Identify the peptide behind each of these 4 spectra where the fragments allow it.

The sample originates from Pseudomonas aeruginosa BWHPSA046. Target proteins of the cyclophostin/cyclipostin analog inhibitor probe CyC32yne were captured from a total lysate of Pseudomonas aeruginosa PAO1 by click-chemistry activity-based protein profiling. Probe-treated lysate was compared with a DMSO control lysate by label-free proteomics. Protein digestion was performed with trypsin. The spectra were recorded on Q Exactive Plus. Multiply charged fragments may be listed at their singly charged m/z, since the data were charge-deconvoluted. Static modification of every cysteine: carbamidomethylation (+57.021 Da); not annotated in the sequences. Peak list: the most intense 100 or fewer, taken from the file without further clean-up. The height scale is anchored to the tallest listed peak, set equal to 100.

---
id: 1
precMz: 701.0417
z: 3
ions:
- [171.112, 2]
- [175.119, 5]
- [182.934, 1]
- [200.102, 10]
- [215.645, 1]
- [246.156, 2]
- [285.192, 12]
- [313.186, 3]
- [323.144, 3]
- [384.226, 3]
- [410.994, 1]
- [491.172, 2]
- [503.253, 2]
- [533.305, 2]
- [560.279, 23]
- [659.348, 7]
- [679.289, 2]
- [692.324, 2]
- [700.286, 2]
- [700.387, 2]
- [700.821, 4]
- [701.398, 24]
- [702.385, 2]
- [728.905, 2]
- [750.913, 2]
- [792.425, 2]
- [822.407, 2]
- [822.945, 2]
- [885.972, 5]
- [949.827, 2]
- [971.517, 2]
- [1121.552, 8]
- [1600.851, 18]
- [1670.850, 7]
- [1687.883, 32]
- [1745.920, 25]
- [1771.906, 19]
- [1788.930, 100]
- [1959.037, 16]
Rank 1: AAGITSGSARPNSQK[Carbamyl]VGTVTR
Certainty: outside chance
What each peak is: 171.112 = int GI, 175.119 = y1, 200.102 = b3, 285.192 = a4, 313.186 = b4, 533.305 = y5, 728.905 = y13^2, 885.972 = y17-H2O^2, 971.517 = y19-NH3^2, 1600.851 = y15, 1670.850 = y16-NH3, 1687.883 = y16, 1771.906 = y17-NH3, 1788.930 = y17, 1959.037 = y19

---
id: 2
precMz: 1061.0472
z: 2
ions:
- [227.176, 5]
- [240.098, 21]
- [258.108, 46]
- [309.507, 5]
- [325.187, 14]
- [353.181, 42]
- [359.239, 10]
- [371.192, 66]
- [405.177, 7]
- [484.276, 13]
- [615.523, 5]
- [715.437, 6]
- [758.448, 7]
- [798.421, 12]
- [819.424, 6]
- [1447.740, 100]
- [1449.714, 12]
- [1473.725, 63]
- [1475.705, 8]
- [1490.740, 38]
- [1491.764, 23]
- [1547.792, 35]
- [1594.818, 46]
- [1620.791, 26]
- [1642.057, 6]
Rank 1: EQIIFPEIDYDK[Carbamyl]IDALR
Certainty: outside chance
What each peak is: 227.176 = int II, 240.098 = b2-H2O, 258.108 = b2, 353.181 = b3-H2O, 359.239 = y3, 371.192 = b3, 484.276 = b4, 758.448 = y6, 1473.725 = y12-NH3, 1490.740 = y12, 1620.791 = y13-NH3

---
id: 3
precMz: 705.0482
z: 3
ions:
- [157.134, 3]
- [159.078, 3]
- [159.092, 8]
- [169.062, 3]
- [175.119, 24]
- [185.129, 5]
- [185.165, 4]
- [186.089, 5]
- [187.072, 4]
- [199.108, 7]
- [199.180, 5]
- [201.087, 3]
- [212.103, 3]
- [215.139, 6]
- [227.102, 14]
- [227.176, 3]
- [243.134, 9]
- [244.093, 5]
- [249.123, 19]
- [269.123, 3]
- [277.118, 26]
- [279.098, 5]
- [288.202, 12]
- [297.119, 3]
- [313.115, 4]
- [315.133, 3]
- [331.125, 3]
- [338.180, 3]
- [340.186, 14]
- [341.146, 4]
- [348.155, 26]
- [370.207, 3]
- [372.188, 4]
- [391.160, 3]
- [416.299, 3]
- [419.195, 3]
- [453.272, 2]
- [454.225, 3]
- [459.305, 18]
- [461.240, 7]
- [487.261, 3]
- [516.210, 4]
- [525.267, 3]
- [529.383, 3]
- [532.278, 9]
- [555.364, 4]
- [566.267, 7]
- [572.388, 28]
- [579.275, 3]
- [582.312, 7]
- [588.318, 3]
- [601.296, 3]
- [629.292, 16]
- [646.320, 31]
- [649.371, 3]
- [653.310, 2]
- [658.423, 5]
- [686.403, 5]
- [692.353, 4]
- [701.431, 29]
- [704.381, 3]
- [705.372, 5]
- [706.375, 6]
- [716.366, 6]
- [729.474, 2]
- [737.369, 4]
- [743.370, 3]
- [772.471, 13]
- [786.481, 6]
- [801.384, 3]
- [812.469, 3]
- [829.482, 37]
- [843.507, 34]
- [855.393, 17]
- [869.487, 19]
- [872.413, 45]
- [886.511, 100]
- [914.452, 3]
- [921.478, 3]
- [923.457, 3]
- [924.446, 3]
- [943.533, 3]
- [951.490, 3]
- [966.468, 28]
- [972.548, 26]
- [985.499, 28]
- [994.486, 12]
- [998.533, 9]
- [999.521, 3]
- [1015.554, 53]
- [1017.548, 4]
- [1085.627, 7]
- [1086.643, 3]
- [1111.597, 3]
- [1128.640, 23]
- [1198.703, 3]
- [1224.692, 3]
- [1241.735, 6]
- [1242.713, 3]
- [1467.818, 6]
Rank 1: FEALANPELLEGGAELK[Carbamyl]IR
Certainty: probable
What each peak is: 157.134 = int AL-CO, 159.078 = int EG-CO, 169.062 = int EG-H2O, 175.119 = y1, 185.129 = int AL, 186.089 = int AN, 187.072 = int EG, 199.108 = int PE-CO, 199.180 = int LL-CO, 201.087 = int EA, 212.103 = int NP, 215.139 = int EL-CO, 227.102 = int PE, 227.176 = int LL, 243.134 = int EL, 244.093 = int EGG, 249.123 = a2, 277.118 = b2, 288.202 = y2, 340.186 = int PEL, 341.146 = int NPE, 348.155 = b3, 370.207 = int ALAN, 453.272 = int PELL, 459.305 = y3, 461.240 = b4, 532.278 = b5, 555.364 = y4-NH3, 572.388 = y4, 582.312 = int PELLE, 629.292 = b6-NH3, 646.320 = b6, 701.431 = y5, 743.370 = b7, 772.471 = y6, 812.469 = y7-NH3, 829.482 = y7, 855.393 = b8-NH3, 869.487 = y8-NH3, 872.413 = b8, 886.511 = y8, 985.499 = b9, 998.533 = y9-NH3, 1015.554 = y9, 1128.640 = y10, 1224.692 = y11-NH3, 1467.818 = y13

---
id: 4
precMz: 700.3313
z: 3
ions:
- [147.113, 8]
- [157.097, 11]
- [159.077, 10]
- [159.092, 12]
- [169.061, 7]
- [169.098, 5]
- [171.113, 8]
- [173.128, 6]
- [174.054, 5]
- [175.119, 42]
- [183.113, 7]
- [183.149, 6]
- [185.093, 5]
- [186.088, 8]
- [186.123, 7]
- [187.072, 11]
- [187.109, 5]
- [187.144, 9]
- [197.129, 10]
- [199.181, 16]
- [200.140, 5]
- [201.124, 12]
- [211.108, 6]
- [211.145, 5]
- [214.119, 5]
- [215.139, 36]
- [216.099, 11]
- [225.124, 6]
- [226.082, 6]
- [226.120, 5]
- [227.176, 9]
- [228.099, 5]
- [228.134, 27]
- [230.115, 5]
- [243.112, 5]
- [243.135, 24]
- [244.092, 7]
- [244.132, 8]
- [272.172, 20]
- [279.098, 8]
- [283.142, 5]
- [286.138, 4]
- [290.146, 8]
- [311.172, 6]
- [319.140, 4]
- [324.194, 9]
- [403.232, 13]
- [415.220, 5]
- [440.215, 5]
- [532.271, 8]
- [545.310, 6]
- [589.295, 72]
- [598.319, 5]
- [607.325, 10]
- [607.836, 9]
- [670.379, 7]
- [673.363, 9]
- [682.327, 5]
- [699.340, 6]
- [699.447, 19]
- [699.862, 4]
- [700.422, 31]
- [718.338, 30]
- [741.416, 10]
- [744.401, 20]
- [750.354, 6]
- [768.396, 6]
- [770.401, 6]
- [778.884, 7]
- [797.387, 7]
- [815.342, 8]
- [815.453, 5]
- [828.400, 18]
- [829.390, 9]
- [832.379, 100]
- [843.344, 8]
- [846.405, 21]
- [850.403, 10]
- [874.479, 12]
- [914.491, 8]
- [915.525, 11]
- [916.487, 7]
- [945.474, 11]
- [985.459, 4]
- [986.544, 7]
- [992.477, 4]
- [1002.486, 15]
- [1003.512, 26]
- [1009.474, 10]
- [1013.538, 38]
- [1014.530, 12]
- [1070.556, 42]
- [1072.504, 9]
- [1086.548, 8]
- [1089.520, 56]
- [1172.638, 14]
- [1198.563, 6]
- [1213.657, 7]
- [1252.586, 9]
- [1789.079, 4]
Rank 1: ELVGEGNFYSGINEGELDR as its M+1 isotope
Certainty: secure
What each peak is: 157.097 = int VG, 159.077 = int GE-CO, 169.061 = int GE-H2O, 171.113 = int GI, 175.119 = y1, 187.072 = int GE, 200.140 = int IN-CO, 215.139 = a2, 216.099 = int NE-CO, 225.124 = b2-H2O, 226.082 = int NE-H2O, 228.134 = int IN, 243.135 = b2, 244.092 = int NE, 290.146 = y2, 319.140 = int GNF, 324.194 = b3-H2O, 403.232 = y3, 532.271 = y4, 589.295 = y5, 718.338 = y6, 828.400 = b8-H2O, 832.379 = y7, 846.405 = b8, 945.474 = y8, 985.459 = y9-NH3, 1002.486 = y9, 1009.474 = b9, 1072.504 = y10-NH3, 1089.520 = y10, 1252.586 = y11